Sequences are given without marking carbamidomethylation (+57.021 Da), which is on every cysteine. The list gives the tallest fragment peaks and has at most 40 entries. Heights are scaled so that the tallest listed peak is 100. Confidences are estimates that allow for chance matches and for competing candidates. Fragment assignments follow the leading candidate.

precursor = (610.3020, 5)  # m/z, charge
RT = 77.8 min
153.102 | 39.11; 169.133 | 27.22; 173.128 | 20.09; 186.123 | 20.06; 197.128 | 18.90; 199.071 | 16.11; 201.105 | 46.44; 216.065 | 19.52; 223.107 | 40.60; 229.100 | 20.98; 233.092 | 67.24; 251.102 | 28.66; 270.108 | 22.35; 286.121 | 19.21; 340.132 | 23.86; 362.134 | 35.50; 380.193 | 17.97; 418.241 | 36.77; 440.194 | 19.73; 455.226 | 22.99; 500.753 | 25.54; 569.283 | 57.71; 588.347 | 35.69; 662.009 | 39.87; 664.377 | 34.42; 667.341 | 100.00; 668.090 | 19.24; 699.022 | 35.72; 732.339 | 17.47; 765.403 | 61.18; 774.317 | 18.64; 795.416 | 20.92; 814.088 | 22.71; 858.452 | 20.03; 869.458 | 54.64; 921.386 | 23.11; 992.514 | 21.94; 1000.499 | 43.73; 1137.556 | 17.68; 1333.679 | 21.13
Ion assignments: y4 at 418.241, y6 +GI at 588.347, y9 +GSH at 869.458, y10 +M at 1000.499, y10²⁺ at 500.753, y11 +H at 1137.556, y11²⁺ at 569.283, y13 +PV at 1333.679, y13²⁺ at 667.341, y15²⁺ +PV at 765.403, y20²⁺ at 992.514, y20³⁺ at 662.009, y25³⁺ at 814.088, b2 +YS at 251.102, y8-NH3 at 795.416, b2-H2O at 233.092, b3-H2O at 362.134, a2 at 223.107, internal PV-CO at 169.133, internal GK at 186.123, internal PV at 197.128, internal PM-CO at 201.105, internal PM at 229.100, internal GPD at 270.108, internal PMG at 286.121
Putative IDs: {"YSEPMGATVQGPDGKPVPVHMGSHGIGVSR": 0.90}
Mods: none
Precursor mass error: -0.6 ppm
Cleavages seen: 10 of 29
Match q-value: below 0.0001
From protein: Proline--tRNA ligase (proS, Q5LUD3)
Position in protein: 294-323
Organism: Ruegeria pomeroyi
Order taken from the database: Y1-S2, E3-M5, G6-Q10, G11-K15, P16-V17, P18-V19, G22-H24, G25-I26, G27-R30

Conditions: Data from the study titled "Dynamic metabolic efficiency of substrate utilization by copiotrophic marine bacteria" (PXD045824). Organisms in this study: Alteromonas macleodii and Ruegeria pomeroyi DSS-3. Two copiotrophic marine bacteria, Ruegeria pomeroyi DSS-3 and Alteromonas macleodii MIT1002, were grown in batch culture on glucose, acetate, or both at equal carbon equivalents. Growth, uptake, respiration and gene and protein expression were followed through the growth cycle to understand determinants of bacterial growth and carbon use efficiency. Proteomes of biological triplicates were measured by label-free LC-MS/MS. Sample conditions: strain: DSS-3; material: cells; medium: acetate. The proteins underwent trypsin digestion. Source instrument: Orbitrap Fusion.